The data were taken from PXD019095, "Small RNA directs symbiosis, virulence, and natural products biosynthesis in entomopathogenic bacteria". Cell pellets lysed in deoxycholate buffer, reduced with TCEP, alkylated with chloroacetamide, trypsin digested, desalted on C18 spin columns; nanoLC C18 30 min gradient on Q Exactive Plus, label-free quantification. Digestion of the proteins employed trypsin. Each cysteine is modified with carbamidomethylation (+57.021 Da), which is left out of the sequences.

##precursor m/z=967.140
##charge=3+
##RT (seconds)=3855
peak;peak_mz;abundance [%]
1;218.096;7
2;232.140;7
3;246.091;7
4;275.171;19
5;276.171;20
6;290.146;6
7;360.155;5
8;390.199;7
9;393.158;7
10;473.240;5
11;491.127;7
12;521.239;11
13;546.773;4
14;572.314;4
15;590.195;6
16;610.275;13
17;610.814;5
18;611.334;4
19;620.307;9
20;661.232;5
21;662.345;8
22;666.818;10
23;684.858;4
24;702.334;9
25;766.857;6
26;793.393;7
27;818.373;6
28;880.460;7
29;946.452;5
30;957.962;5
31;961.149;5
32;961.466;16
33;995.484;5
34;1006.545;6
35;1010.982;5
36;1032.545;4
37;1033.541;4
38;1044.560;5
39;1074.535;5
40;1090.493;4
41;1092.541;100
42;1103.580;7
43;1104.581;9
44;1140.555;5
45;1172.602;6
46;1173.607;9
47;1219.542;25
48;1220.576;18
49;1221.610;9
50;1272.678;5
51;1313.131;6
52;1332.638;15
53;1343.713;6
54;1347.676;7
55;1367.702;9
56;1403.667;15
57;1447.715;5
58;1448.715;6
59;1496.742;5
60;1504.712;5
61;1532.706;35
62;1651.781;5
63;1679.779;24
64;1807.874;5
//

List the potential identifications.
NMFIRPSDEELAEFKPDFIVMN(deam)GAK, 99%

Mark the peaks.
218.096 a2
246.091 b2
275.171 y3
276.171 internal FK
360.155 internal PDF
390.199 y4
393.158 b3
473.240 internal PDFI
521.239 y5
546.773 y10^2+
572.314 internal PDFIV
610.275 b10^2+
620.307 y6
662.345 b5
666.818 b11^2+
702.334 b12^2+
766.857 b13^2+
880.460 y8
995.484 y9
1074.535 y10-H2O
1090.493 b9
1092.541 y10
1140.555 b19^2+
1219.542 b10
1313.131 b22^2+
1332.638 b11
1367.702 y12
1403.667 b12
1496.742 y13
1504.712 a13
1532.706 b13
1651.781 a14
1679.779 b14
1807.874 b15

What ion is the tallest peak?
The identity of the m/z 1092.541 peak is y10: the last 10 residues (PDFIVMNGAK), charge 1+.